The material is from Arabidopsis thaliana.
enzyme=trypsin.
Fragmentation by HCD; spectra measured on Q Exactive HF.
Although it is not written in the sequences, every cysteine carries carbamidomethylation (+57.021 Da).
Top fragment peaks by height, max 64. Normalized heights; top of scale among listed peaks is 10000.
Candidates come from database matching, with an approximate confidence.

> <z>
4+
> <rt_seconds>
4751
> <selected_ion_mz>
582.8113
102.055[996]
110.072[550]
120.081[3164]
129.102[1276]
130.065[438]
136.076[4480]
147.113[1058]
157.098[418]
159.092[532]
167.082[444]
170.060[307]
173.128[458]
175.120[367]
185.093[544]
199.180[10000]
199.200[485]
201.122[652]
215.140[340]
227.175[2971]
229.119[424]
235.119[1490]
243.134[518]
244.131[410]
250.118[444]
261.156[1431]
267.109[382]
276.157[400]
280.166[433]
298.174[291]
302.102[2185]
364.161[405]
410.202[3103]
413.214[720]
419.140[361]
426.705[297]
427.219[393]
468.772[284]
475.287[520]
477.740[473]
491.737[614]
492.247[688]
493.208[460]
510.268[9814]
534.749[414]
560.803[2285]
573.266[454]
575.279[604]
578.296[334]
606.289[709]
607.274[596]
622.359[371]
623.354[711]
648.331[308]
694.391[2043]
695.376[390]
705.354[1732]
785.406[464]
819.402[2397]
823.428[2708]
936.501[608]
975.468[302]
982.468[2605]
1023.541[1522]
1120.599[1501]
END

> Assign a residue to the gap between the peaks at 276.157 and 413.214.
The residue matching the gap of 137.057 is histidine (H), residue mass 137.059.

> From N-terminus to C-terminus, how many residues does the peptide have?
It has 20 residues.

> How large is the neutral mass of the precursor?
Mass (neutral) 2327.216 Da, computed as (m/z − 1.00728) × 4.

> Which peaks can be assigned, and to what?
* 199.180 = a2
* 510.268 = y4
* 136.076 = Imm-Y
* 227.175 = b2
* 823.428 = y7
* 560.803 = y10(2+)
* 694.391 = y6
* 705.354 = internal PEEHLV
* 1023.541 = y9
* 1120.599 = y10
* 235.119 = internal PH
* 129.102 = y1-H2O
* 147.113 = y1
* 102.055 = Imm-E
* 413.214 = y3
* 623.354 = y5
* 606.289 = internal PEEHL
* 201.122 = internal SL
* 936.501 = y8
* 110.072 = Imm-H
* 185.093 = internal PS
* 243.134 = internal LE
* 493.208 = internal PEEH
* 173.128 = internal SL-CO
* 167.082 = internal PS-H2O
* 280.166 = internal PSL-H2O
* 157.098 = internal PS-CO
* 364.161 = internal PHE
* 276.157 = y2
* 427.219 = internal PSLE
* 267.109 = internal EH
* 215.140 = internal LE-CO
* 298.174 = internal PSL

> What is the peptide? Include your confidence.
{"ILPEEHLVNYPSLEAIPHEK": "99%"}

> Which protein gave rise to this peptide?
Scar-like domain-containing protein WAVE 5 (WAVE5, Q5XPK0), residues 610 to 629; it is shared, with other genes numbering 3.

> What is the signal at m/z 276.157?
That peak, m/z 276.157, is y2: the last 2 residues (EK), charge 1+.